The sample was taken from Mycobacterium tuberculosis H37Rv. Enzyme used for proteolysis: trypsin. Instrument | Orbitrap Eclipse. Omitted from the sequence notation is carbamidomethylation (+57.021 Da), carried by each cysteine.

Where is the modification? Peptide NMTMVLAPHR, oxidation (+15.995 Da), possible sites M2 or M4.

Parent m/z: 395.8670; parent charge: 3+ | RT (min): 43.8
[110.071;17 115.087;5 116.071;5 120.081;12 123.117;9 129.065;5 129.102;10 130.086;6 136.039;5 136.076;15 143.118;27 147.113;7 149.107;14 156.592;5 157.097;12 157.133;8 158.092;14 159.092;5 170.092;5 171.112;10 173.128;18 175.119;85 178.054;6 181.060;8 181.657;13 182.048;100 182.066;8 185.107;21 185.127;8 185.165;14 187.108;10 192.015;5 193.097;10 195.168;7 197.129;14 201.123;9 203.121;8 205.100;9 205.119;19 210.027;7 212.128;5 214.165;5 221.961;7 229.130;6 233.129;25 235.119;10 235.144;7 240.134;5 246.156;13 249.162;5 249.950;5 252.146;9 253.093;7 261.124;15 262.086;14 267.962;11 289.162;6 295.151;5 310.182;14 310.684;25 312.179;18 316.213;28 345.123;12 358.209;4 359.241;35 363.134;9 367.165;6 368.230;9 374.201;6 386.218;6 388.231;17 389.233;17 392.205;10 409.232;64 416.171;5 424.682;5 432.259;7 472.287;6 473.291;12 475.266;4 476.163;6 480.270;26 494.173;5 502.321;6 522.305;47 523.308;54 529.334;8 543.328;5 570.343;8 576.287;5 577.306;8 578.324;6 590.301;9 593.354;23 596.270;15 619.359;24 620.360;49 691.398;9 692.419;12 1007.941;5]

With the modification on M2 there is a fit to b2 at 262.086 and b3 at 363.134; with it on M4 there is not. Site: M2. Peptide: NM(ox)TMVLAPHR.

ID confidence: almost certain
Identified fragments:
| m/z | ion |
|---|---|
| 175.12 | y1 |
| 409.23 | y3 |
| 480.27 | y4 |
| 593.35 | y5 |
| 205.12 | y3(2+) |
| 312.18 | y2 |
| 110.07 | imm H |
| 262.09 | b2 |
| 158.09 | y1-NH3 |
| 345.12 | b3-H2O |
| 692.42 | y6 |
| 392.21 | y3-NH3 |
| 363.13 | b3 |
| 476.16 | b4-H2O |
| 156.59 | y2(2+) |
| 494.17 | b4 |
| 295.15 | y2-NH3 |